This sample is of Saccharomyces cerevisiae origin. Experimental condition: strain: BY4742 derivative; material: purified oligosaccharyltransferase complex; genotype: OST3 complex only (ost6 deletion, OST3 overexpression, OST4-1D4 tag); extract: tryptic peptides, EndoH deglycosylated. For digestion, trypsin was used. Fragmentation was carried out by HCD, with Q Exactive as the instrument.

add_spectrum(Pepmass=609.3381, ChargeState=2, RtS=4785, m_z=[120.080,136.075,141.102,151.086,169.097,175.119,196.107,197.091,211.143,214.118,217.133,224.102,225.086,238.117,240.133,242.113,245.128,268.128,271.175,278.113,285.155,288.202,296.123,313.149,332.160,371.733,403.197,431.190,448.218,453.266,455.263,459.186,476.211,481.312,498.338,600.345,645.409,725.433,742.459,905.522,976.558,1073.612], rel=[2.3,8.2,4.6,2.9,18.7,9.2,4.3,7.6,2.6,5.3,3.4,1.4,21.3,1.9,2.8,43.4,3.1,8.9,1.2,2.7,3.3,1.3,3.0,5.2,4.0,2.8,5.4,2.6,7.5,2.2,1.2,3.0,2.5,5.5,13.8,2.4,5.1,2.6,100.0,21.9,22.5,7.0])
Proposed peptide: [+57.0215]-SPAYPFPLLR (moderate)
Precursor neutral mass: 1216.662 Da
Fragment annotation: 742.459 -> y6+, 242.113 -> b2+, 976.558 -> y8+, 905.522 -> y7+, 169.097 -> PA internal, 498.338 -> y4+, 175.119 -> y1+, 136.075 -> imm(Y), 448.218 -> a4+, 1073.612 -> y9+, 481.312 -> y4-NH3+, 214.118 -> a2+, 313.149 -> b3+, 645.409 -> y5+, 141.102 -> PA-CO internal, 332.160 -> PAY internal, 217.133 -> PF-CO internal, 285.155 -> a3+, 245.128 -> PF internal, 371.733 -> y6++, 211.143 -> PL internal, 725.433 -> y6-NH3+, 476.211 -> b4+, 120.080 -> imm(F), 453.266 -> y7++, 224.102 -> b2-H2O+, 288.202 -> y2+, 271.175 -> y2-NH3+, 455.263 -> PFPL internal